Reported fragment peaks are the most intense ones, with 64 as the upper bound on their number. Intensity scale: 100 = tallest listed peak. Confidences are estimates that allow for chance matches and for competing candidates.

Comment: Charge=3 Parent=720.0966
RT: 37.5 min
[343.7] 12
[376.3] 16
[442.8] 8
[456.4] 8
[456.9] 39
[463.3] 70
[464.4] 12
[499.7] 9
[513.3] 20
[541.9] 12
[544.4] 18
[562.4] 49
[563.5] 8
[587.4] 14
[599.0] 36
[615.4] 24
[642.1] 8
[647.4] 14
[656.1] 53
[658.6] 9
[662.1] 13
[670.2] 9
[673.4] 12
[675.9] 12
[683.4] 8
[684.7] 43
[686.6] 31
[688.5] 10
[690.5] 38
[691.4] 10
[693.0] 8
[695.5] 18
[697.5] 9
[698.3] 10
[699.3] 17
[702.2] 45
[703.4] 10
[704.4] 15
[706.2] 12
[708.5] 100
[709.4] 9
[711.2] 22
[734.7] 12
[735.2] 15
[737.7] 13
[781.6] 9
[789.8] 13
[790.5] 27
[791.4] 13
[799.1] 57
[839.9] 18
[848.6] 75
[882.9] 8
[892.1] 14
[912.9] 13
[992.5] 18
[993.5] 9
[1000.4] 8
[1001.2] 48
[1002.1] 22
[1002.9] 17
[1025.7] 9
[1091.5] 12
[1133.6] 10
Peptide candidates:
* [TMT6plex]-K[TMT6plex]VPEIGNNGTQVSK[TMT6plex] - 99%
Monoisotopic mass: 2157.2726 Da
Bonds covered: 13 of 13
Protein: Proliferation marker protein Ki-67 (Mki67, E9PVX6)
Observed mass: 2157.268 Da
Residues the ladder does not order: none
Fragment annotation: {"376.3": "y1", "456.9": "b4++", "463.3": "y2", "464.4": "y2 13C", "513.3": "b5++", "541.9": "b6++", "544.4": "y3-H2O", "562.4": "y3", "563.5": "y3 13C", "587.4": "b1", "599.0": "b7++", "656.1": "b8++", "658.6": "a2", "673.4": "y4-NH3", "684.7": "b9++", "686.6": "b2", "688.5": "y11++", "690.5": "y4", "691.4": "y4 13C", "735.2": "b10++", "799.1": "b11++", "848.6": "y6 or b12++", "892.1": "b13++", "1025.7": "b5", "1133.6": "y9"}

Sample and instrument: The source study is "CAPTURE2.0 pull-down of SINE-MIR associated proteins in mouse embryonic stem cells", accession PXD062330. Sample species: Mus musculus. Sample conditions: strain: embryonic stem cells; material: cells; extract: CAPTURE2.0 biotin pull-down (biotinylated dCas9 with MIR-targeting sgRNAs). Proteins were cut into peptides with trypsin. Instrument: Orbitrap Eclipse, CID. Fragment m/z values are accurate only to about 0.5.